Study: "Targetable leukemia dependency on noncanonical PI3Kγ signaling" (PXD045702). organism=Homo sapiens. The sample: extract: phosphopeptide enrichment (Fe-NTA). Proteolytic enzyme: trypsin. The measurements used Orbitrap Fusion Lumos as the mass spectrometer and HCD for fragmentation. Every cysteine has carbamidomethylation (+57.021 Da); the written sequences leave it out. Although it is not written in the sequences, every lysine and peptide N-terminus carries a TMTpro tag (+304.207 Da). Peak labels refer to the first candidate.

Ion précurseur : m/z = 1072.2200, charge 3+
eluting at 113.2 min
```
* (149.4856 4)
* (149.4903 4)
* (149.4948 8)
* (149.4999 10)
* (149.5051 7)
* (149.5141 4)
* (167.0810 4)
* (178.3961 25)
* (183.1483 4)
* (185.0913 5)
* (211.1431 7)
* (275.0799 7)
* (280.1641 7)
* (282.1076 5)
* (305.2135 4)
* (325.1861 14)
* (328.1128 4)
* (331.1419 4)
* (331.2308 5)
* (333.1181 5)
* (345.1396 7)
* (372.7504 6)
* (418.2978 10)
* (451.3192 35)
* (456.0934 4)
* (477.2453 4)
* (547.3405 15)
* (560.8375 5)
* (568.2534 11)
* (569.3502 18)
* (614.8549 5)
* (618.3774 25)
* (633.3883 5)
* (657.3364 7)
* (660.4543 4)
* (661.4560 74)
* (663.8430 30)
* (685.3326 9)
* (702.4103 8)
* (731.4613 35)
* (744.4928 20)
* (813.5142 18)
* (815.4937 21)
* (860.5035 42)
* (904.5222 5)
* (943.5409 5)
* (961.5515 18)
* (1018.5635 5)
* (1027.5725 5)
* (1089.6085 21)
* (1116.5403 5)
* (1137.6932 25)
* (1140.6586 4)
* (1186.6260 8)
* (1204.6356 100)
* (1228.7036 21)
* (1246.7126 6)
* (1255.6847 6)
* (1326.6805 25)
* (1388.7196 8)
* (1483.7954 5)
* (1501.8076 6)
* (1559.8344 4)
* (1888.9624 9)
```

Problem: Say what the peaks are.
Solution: 451.3192 y(1), 661.4560 y(3), 331.2308 y(3)^2+, 1116.5403 y(6), 1326.6805 y(8), 663.8430 y(8)^2+, 418.2978 b(1), 547.3405 b(2), 618.3774 b(3), 731.4613 b(4), 860.5035 b(5), 961.5515 b(6), 1089.6085 b(7), 1204.6356 b(8), 1388.7196 b(10), 1501.8076 b(11), 1888.9624 b(15), 744.4928 y(4)-H3PO4, 372.7504 y(4)-H3PO4^2+, 904.5222 y(5)-H3PO4, 1018.5635 y(6)-H3PO4, 1228.7036 y(8)-H3PO4, 614.8549 y(8)-H3PO4^2+, 943.5409 b(6)-H2O, 1186.6260 b(8)-H2O, 1483.7954 b(11)-H2O, 167.0810 int. PS-H2O, 183.1483 int. LP-CO, 185.0913 int. PS, 211.1431 int. LP, 275.0799 int. NC, 325.1861 int. PLN, 331.1419 int. LGC, 345.1396 int. TQD, 456.0934 int. NCT(+79.97), 305.2135 tag ion

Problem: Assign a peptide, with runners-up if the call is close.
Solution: LEAIETQDPSLGCGLPLNCT(+79.97)PIK
Certainty: 99%

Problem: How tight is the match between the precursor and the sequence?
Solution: From the calculated m/z, 1072.2177, an error of +2.2 ppm follows.

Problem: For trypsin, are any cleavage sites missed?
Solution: No, none.